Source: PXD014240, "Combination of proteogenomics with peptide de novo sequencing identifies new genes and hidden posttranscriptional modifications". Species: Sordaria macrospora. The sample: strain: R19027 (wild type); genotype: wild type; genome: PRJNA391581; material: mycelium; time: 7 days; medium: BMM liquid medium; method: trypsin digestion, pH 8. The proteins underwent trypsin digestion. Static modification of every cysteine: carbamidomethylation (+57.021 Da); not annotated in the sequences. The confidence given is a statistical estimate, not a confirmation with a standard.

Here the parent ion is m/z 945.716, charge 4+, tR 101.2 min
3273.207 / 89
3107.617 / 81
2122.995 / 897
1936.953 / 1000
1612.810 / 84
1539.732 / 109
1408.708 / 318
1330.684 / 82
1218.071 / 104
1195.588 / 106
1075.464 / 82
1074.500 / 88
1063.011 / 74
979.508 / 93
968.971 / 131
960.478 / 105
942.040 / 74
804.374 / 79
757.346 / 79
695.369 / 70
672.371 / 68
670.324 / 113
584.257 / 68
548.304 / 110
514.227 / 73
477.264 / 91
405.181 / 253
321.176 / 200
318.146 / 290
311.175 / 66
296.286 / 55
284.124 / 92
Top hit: SMVSPGEMVGVLAAQSIGEPATQMTLNTFHFAGVSSK (confidence 90%)
Formula: C164H263N43O53S3; Calculated mass: 3778.8369 Da; Bond coverage: 12 of 36; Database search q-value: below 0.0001
Explained peaks:
321.176,y3
477.264,y5
548.304,y6
695.369,y7
979.508,y9
1408.708,y13
1539.732,y14
1936.953,y18
968.971,y18²⁺
2122.995,y20
318.146,b3
405.181,b4
1074.500,b11
960.478,y18-NH3²⁺
284.124,internal PGE
514.227,internal PGEMV